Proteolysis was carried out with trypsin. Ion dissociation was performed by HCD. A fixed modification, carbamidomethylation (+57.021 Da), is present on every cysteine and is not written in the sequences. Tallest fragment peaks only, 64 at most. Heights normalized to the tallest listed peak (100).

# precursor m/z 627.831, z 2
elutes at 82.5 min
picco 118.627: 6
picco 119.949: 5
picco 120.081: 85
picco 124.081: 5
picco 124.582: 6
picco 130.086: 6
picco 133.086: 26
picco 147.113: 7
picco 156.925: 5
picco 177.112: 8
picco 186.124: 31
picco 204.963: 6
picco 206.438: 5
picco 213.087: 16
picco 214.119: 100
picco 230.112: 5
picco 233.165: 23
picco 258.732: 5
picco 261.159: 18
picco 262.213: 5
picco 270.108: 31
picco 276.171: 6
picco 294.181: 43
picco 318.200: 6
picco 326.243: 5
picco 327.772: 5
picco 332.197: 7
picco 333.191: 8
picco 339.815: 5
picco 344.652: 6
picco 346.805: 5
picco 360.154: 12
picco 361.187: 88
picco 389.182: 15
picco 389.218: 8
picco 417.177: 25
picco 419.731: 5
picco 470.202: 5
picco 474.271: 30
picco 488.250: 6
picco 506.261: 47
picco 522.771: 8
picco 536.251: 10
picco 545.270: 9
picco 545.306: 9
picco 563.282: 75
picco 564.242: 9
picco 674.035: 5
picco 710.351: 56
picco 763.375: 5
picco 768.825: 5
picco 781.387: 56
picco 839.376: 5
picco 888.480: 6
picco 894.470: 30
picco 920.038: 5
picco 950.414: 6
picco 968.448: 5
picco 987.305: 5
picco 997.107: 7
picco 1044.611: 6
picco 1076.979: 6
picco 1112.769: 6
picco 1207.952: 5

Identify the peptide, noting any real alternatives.
(carb)-GIFLAFGPDFK
Estimated confidence: almost certain

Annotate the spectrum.
147.113 y1, 294.181 y2, 506.261 y4, 563.282 y5, 710.351 y6, 781.387 y7, 894.470 y8, 214.119 b2, 361.187 b3, 474.271 b4, 545.306 b5, 130.086 y1-NH3, 276.171 y2-H2O, 488.250 y4-H2O, 545.270 y5-H2O, 763.375 y7-H2O, 186.124 a2, 333.191 a3, 213.087 PD internal, 233.165 IF-CO internal, 261.159 IF internal, 270.108 GPD internal, 332.197 FLA internal, 360.154 PDF internal, 389.218 LAFG internal, 417.177 FGPD internal, 120.081 imm. F

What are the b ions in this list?
b2, b3, b4 and b5.

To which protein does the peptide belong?
Glycerophosphocholine cholinephosphodiesterase ENPP6 (ENPP6, Q6UWR7), residues 365 to 375.